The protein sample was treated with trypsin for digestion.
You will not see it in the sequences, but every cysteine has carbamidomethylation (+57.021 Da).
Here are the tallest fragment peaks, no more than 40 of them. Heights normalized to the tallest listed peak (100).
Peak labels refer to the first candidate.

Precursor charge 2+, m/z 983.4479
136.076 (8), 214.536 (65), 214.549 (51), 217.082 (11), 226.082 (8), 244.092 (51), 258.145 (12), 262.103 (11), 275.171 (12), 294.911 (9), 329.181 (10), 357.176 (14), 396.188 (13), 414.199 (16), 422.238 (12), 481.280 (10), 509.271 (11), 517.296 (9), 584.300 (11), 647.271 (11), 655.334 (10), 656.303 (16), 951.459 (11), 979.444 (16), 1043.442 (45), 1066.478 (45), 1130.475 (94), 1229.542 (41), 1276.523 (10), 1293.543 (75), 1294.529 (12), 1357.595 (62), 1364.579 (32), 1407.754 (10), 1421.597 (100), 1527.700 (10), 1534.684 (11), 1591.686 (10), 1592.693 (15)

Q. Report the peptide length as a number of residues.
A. 20 residues.

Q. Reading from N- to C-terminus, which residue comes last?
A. Lysine [K].

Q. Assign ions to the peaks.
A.
y3 +GAK 275.17
y4 +F 422.24
y6 +SM(+15.99) 656.30
y10 1043.44
y11 +S 1130.48
y12 +Y 1293.54
y12 2+ 647.27
y13 +A 1364.58
y14 +G 1421.60
y15 +L 1534.68
y16 +G 1591.69
b3 +SSS 262.10
y3-NH3 258.15
y10-CH4SO 979.44
y11-CH4SO 1066.48
y12-CH4SO 1229.54
y12-NH3 1276.52
y14-CH4SO 1357.60
y16-CH4SO 1527.70
b3-H2O 244.09
b4-H2O 357.18
b5-H2O 414.20
b7-H2O 584.30
b8-H2O 655.33
internal ES 217.08
imm. Y 136.08
y16 13C 1592.69

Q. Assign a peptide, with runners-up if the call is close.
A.
1) SSSIGLGAYSGSNESM(+15.99)FGAK (prob. 0.99)

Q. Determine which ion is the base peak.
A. At m/z 1421.597 the ion is y14, which denotes the last 14 residues (GAYSGSNESMFGAK), charge 1+.